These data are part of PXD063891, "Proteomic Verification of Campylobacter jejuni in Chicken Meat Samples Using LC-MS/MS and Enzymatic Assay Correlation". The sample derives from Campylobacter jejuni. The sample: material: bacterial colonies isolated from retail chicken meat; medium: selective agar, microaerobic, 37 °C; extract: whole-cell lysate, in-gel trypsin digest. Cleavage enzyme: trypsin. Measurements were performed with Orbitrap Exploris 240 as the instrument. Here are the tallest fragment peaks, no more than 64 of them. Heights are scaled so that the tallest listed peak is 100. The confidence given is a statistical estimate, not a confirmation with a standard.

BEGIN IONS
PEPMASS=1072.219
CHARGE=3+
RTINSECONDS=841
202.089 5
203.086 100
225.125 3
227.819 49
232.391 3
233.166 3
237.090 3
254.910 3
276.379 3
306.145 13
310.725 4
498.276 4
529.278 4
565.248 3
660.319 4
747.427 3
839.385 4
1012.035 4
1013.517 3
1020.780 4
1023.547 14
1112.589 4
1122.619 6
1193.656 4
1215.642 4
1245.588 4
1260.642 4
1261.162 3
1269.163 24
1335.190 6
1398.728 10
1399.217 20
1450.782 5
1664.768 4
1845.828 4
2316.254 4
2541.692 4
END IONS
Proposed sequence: TGFIGAMPAFSILNDTQKEAVGEYVISLSR, tentative
What each peak is: 306.145 (b3), 529.278 (b6-H2O), 660.319 (b7-H2O), 1023.547 (y9), 1122.619 (y10), 1193.656 (y11), 1260.642 (y23-NH3^2), 1269.163 (y23^2), 1398.728 (y26^2), 1450.782 (y13)